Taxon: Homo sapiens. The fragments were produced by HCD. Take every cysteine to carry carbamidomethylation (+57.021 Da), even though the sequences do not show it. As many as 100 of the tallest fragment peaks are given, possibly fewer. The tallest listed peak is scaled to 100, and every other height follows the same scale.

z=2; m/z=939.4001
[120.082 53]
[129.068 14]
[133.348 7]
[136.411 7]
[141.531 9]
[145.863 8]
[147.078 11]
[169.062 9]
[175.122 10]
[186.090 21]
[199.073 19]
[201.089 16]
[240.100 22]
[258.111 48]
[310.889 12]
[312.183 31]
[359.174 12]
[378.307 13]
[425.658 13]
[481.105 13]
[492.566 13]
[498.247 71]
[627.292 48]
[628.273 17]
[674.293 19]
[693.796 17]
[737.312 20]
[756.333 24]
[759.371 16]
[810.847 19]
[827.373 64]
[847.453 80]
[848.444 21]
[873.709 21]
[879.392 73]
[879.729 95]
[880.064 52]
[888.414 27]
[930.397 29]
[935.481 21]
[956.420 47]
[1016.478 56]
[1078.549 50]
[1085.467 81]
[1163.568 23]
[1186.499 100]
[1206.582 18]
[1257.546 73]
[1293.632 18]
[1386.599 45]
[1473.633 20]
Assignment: EQFSEATEEAEEGEHR 0.99
Modifications: none
Monoisotopic mass: 1876.7711 Da
Mass error: +7.7 ppm
Matched intensity: 53%
Species: Homo sapiens
Observed mass: 1876.786 Da
Stretches of unproven order: E1-Q2, G13-E14
Matched peaks: 120.082 = immonium F, 175.122 = y(1), 201.089 = internal EA, 240.100 = b(2)-H2O, 258.111 = b(2), 312.183 = y(2), 498.247 = y(4), 627.292 = y(5), 674.293 = b(6)-H2O, 693.796 = y(12) 2+, 737.312 = y(13) 2+, 756.333 = y(6), 810.847 = y(14) 2+, 827.373 = y(7), 930.397 = precursor-H2O 2+, 956.420 = y(8), 1085.467 = y(9), 1186.499 = y(10), 1257.546 = y(11), 1386.599 = y(12), 1473.633 = y(13)